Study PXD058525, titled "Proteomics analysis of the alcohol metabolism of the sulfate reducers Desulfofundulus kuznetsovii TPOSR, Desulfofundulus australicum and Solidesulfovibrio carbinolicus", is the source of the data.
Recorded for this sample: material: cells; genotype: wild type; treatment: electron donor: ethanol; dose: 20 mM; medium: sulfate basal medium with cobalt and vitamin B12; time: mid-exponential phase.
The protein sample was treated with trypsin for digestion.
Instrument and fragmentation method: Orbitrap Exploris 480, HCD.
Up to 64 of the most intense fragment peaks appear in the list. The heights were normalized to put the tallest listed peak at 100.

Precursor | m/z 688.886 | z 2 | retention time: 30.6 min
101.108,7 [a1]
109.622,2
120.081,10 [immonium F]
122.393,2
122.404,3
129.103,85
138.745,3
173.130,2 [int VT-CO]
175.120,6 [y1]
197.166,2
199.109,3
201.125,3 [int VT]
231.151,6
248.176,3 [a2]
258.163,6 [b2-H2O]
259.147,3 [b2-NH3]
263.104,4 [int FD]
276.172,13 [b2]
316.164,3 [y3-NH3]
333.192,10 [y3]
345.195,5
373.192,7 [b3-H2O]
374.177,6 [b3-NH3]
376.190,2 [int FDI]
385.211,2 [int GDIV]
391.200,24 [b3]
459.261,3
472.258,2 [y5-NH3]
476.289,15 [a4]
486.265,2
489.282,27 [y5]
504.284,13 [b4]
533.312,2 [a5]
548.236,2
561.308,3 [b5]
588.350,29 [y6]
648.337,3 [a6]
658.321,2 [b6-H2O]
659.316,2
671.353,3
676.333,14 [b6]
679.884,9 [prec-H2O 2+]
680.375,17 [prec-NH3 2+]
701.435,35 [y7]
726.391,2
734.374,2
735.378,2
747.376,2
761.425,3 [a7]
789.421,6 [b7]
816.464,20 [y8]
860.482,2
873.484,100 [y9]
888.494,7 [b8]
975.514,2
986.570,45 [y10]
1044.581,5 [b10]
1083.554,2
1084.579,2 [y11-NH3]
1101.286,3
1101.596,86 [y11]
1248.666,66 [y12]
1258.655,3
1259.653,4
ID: KFDIGDIVGVTGR, probability 0.99
Mods: none
Elemental formula: C61H101N17O19
Backbone bonds with an ion: 10 of 12
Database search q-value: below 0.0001
Protein match: Lysine--tRNA ligase (lysS, A0A4P6HML2)
Location: 136-148
Neutral mass: 1375.757 Da
Order not fixed by the main ion series: G9-V10, T11-G12